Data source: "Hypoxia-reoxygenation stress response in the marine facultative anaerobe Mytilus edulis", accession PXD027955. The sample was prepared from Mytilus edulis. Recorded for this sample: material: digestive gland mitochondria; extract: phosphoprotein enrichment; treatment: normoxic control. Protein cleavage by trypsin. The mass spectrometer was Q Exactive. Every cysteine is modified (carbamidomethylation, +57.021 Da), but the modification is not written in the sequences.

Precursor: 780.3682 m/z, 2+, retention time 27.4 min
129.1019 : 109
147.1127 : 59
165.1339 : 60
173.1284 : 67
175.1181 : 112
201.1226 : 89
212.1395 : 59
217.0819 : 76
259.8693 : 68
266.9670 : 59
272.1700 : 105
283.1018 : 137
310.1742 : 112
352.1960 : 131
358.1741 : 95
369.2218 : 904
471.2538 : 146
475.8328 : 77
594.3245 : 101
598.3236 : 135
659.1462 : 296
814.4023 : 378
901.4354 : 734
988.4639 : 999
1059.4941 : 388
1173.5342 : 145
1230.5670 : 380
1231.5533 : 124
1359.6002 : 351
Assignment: ISEGNASSSETQPPR (high)
Mods: none
Theoretical neutral mass: 1558.7223 Da
Explained intensity: 77%
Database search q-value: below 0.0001
Observed mass: 1558.722 Da
Order not fixed by the main ion series: I1-S2, S9-E10, T11-Q12
Interpreted peaks:
| m/z | ion |
|---|---|
| 988.4639 | y9 |
| 369.2218 | y3 |
| 901.4354 | y8 |
| 1059.4941 | y10 |
| 1230.5670 | y12 |
| 814.4023 | y7 |
| 1359.6002 | y13 |
| 1173.5342 | y11 |
| 598.3236 | y5 |
| 352.1960 | y3-NH3 |
| 175.1181 | y1 |
| 272.1700 | y2 |
| 201.1226 | b2 |
| 217.0819 | int. SE |
| 173.1284 | a2 |